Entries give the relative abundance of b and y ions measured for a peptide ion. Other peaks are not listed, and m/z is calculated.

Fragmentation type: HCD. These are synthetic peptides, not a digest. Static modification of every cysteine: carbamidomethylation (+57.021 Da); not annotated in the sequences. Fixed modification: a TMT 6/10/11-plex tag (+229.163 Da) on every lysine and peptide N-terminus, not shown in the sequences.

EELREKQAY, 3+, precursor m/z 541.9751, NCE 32
182.081 → 18 = y1
253.118 → 7 = y2
359.213 → 15 = b1
379.224 → 7 = b4²⁺
443.745 → 4 = b5²⁺
568.835 → 100 = y7²⁺
601.339 → 18 = b3
622.374 → 4 = b6²⁺
633.356 → 18 = y8²⁺
738.435 → 7 = y4
867.477 → 10 = y5
886.483 → 4 = b5

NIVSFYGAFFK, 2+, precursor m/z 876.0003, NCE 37
344.213 → 100 = b1
376.276 → 52 = y1
457.297 → 87 = b2
523.344 → 39 = y2
556.366 → 63 = b3
643.398 → 49 = b4
670.413 → 32 = y3
741.450 → 16 = y4
790.466 → 27 = b5
798.471 → 42 = y5
953.529 → 21 = b6
961.534 → 36 = y6
1010.551 → 21 = b7
1081.588 → 22 = b8
1108.603 → 20 = y7
1195.635 → 46 = y8
1228.656 → 12 = b9
1294.703 → 27 = y9
1375.725 → 4 = b10
1407.787 → 10 = y10

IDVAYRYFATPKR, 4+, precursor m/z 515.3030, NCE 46
175.119 → 44 = y1
315.218 → 6 = y3²⁺
343.254 → 16 = b1
401.261 → 4 = y5²⁺
458.281 → 100 = b2
474.279 → 20 = b6²⁺
474.795 → 20 = y6²⁺
501.287 → 2 = y10³⁺
534.310 → 16 = y11³⁺
555.811 → 8 = b7²⁺
556.327 → 24 = y7²⁺
557.350 → 39 = b3
572.653 → 4 = y12³⁺
628.387 → 32 = b4
628.698 → 5 = b12³⁺
629.345 → 15 = b8²⁺
664.864 → 7 = b9²⁺
715.388 → 5 = b10²⁺
715.909 → 3 = y9²⁺
791.450 → 8 = b5
800.962 → 1 = y11²⁺
801.514 → 3 = y5
858.475 → 5 = y12²⁺
948.583 → 2 = y6
1111.646 → 2 = y7

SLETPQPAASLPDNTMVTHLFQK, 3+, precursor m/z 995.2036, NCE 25
317.202 → 7 = b1
376.276 → 35 = y1
430.286 → 7 = b2
451.276 → 19 = y5²⁺
501.800 → 19 = y6²⁺
504.334 → 14 = y2
551.335 → 8 = y7²⁺
559.329 → 29 = b3
616.855 → 7 = y8²⁺
651.403 → 56 = y3
660.377 → 58 = b4
667.379 → 14 = y9²⁺
724.400 → 26 = y10²⁺
764.487 → 33 = y4
830.440 → 100 = y12²⁺
885.488 → 98 = b6
886.982 → 24 = y13²⁺
901.546 → 23 = y5
930.498 → 26 = y14²⁺
1002.593 → 35 = y6
1050.062 → 32 = y17²⁺
1053.578 → 12 = b8
1110.562 → 23 = b19²⁺
1124.615 → 18 = b9
1162.617 → 40 = y19²⁺
1167.104 → 32 = b20²⁺
1211.647 → 20 = b10
1213.141 → 11 = y20²⁺
1232.702 → 16 = y8
1240.638 → 18 = b21²⁺
1304.668 → 12 = b22²⁺
1324.731 → 60 = b11
1536.811 → 9 = b13
1659.873 → 61 = y12

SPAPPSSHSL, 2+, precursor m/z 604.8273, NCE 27
110.071 → 17 = immonium H
219.134 → 4 = y2
317.202 → 13 = b1
356.193 → 15 = y3
443.225 → 6 = y4
485.292 → 25 = b3
495.764 → 58 = b8²⁺
539.280 → 100 = b9²⁺
582.345 → 6 = b4
627.310 → 5 = y6
724.362 → 19 = y7
766.430 → 8 = b6
853.462 → 31 = b7
892.452 → 6 = y9

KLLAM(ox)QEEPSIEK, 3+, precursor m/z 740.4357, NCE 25
376.276 → 13 = y1
401.747 → 30 = y5²⁺
407.302 → 10 = b3²⁺
442.820 → 10 = b4²⁺
505.318 → 20 = y2
516.338 → 10 = b5²⁺
580.367 → 13 = b6²⁺
618.402 → 7 = y3
644.889 → 30 = b7²⁺
705.434 → 13 = y4
709.410 → 100 = b8²⁺
757.936 → 3 = b9²⁺
801.452 → 7 = b10²⁺
802.487 → 90 = y5
813.596 → 3 = b3
857.994 → 3 = b11²⁺
884.633 → 3 = b4
922.516 → 3 = b12²⁺
931.530 → 20 = y6
1060.572 → 10 = y7
1188.631 → 3 = y8
1417.812 → 10 = b8

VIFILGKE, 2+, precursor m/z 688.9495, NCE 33
329.239 → 100 = b1
442.323 → 66 = b2
505.318 → 9 = y2
562.340 → 61 = y3
589.391 → 52 = b3
615.423 → 41 = b7²⁺
675.424 → 63 = y4
702.475 → 51 = b4
788.508 → 37 = y5
815.559 → 28 = b5
872.581 → 5 = b6
935.576 → 47 = y6
1048.660 → 51 = y7

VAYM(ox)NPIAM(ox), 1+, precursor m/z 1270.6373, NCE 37
166.053 → 4 = y1
237.090 → 11 = y2
329.239 → 64 = b1
350.174 → 1 = y3
400.276 → 96 = b2
447.227 → 10 = y4
563.339 → 100 = b3
710.374 → 23 = b4
824.417 → 27 = b5
921.470 → 5 = b6
1034.554 → 5 = b7
1105.591 → 2 = b8

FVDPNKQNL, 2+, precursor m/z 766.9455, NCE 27
377.239 → 12 = b1
476.307 → 12 = b2
580.347 → 6 = b6²⁺
591.334 → 100 = b3
644.377 → 13 = b7²⁺
688.387 → 2 = b4
701.398 → 15 = b8²⁺
731.461 → 2 = y4
802.430 → 1 = b5
845.504 → 1 = y5
942.557 → 87 = y6
1057.584 → 10 = y7
1156.652 → 7 = y8

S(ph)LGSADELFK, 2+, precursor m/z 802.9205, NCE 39
376.276 → 100 = y1
397.169 → 27 = b1
510.253 → 2 = b2
523.344 → 65 = y2
567.274 → 7 = b3
636.428 → 33 = y3
765.471 → 45 = y4
840.370 → 6 = b6
880.498 → 18 = y5
951.535 → 10 = y6
969.413 → 3 = b7
1038.567 → 8 = y7
1095.588 → 15 = y8
1208.672 → 8 = y9